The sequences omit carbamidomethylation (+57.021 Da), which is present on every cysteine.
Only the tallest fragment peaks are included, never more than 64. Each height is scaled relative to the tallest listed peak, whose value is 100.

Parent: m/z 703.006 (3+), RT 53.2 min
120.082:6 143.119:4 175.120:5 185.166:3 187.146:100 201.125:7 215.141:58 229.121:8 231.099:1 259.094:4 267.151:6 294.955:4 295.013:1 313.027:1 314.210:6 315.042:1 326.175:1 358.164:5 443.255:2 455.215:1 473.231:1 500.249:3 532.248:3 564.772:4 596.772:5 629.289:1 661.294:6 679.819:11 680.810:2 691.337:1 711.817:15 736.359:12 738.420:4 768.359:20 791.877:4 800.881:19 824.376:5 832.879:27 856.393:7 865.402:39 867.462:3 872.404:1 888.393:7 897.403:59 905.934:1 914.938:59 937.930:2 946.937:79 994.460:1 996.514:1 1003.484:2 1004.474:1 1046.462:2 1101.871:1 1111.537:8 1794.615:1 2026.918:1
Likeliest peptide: TLVEEITEEQYYM[Oxidation]MRR
Confidence in the match: 0.60
Runners-up: TLVEEITEEQYYMM[Oxidation]RR (0.40)
These differ only in where the modification sits.
Protein: Protein THEMIS (THEMIS, Q8N1K5); Protein positions: 530-545; Precursor neutral mass: 2105.996 Da
Fragment ions (top candidate): y1+ at 175.120, a2+ at 187.146, int(VE-CO) at 201.125, b2+ at 215.141, int(VE) at 229.121, int(TE) at 231.099, int(EE) at 259.094, b3+ at 314.210, int(VEE) at 358.164, b4+ at 443.255, int(EEIT) at 473.231, y7-CH4SO++ at 500.249, y7++ at 532.248, y8-CH4SO++ at 564.772, y8++ at 596.772, y9-CH4SO++ at 629.289, y9++ at 661.294, y10-CH4SO++ at 679.819, y10++ at 711.817, y11-CH4SO++ at 736.359, y11++ at 768.359, y12-CH4SO++ at 800.881, y12++ at 832.879, y13-CH4SO++ at 865.402, y13-H2O++ at 888.393, y13++ at 897.403, y14-CH4SO++ at 914.938, y14-H2O++ at 937.930, y14++ at 946.937, y15++ at 1003.484, y7-NH3+ at 1046.462

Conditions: The sample was sourced from Homo sapiens. Digestion protease: trypsin. These are HCD spectra.